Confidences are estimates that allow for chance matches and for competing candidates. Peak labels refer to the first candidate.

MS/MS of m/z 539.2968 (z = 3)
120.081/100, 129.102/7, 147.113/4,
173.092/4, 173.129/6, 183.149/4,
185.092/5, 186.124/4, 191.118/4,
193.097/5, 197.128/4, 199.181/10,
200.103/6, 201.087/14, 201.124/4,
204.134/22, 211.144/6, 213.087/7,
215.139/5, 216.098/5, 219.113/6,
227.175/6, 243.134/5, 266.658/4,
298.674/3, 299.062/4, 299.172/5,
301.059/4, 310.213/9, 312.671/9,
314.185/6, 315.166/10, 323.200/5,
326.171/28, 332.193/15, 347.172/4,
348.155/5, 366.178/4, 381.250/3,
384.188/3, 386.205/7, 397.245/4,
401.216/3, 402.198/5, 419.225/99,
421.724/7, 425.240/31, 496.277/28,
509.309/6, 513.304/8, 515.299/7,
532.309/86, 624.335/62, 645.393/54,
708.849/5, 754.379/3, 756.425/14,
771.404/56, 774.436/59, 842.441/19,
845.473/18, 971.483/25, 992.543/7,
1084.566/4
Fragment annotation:
* 120.081 = imm. F
* 129.102 = y1-H2O
* 147.113 = y1
* 173.092 = internal AE-CO
* 173.129 = internal IS-CO
* 183.149 = internal PI-CO
* 185.092 = a2
* 186.124 = y2-H2O
* 191.118 = internal FA-CO
* 199.181 = internal LI-CO
* 200.103 = internal AQ
* 201.087 = internal AE
* 201.124 = internal IS
* 204.134 = y2
* 211.144 = internal PI
* 213.087 = b2
* 215.139 = internal EL-CO
* 216.098 = internal SQ
* 219.113 = internal FA
* 227.175 = internal LI
* 243.134 = internal EL
* 266.658 = y5²⁺
* 299.172 = internal VAQ
* 310.213 = internal PIV
* 314.185 = y3-H2O
* 315.166 = y3-NH3
* 323.200 = y6²⁺
* 326.171 = b3
* 332.193 = y3
* 347.172 = internal AQF
* 348.155 = internal FAE
* 381.250 = internal PIVA
* 386.205 = internal ISQG
* 397.245 = a4
* 401.216 = y4-H2O
* 402.198 = y4-NH3
* 419.225 = y4
* 425.240 = b4
* 496.277 = b5
* 509.309 = internal PIVAQ
* 532.309 = y5
* 624.335 = b6
* 645.393 = y6
* 754.379 = b7-NH3
* 756.425 = y7-H2O
* 771.404 = b7
* 774.436 = y7
* 842.441 = b8
* 845.473 = y8
* 971.483 = b9
* 992.543 = y9
* 1084.566 = b10
Candidates, best first:
  DPIVAQFAELISQGK [95%]
Modifications: none | Molecular formula: C73H118N18O23 | Bonds covered: 13 of 14 | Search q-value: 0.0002 | Precursor neutral mass: 1614.869 Da

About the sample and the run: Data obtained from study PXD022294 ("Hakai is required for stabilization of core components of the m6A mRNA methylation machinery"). Material from Drosophila melanogaster was analysed. Conditions of this sample: strain: S2R+; material: cells; silac mix: Hakai knockdown (heavy) vs lacZ control knockdown (light), forward. Protein cleavage by trypsin. The instrument was Q Exactive Plus, and the fragmentation method was HCD.